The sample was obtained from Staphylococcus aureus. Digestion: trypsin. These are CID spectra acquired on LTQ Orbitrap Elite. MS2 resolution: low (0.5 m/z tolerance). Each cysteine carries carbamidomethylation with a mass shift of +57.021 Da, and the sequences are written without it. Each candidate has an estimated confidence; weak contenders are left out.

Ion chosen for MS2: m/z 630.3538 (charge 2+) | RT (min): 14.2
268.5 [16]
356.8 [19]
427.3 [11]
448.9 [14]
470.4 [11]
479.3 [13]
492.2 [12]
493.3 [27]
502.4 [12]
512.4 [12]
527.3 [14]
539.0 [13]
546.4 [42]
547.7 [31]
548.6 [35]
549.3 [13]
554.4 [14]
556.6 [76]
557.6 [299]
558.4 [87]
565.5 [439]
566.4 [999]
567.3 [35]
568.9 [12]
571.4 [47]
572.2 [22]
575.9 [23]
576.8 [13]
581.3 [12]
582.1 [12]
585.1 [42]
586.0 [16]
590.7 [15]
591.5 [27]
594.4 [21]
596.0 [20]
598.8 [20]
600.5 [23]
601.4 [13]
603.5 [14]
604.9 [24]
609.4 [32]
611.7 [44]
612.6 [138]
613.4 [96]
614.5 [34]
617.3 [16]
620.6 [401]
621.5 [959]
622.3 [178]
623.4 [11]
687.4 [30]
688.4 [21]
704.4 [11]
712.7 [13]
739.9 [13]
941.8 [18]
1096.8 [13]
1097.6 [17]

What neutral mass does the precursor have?
First m/z − 1.00728, then × 2: 1258.693 Da.

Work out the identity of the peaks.
b8^2 at 493.3, y5 at 546.4, b9^2 or y9-H2O^2 at 557.6, y9^2 at 566.4, parent-H2O^2 at 621.5

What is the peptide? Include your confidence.
QRLRCASIQK
Confidence: 0.98
Not ruled out: none found

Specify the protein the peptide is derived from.
Albumin (ALB, P02769, Bos taurus), residues 219 to 228.

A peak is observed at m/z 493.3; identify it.
At m/z 493.3 the ion is b8^2, which denotes the first 8 residues (QRLRCASI), charge 2+.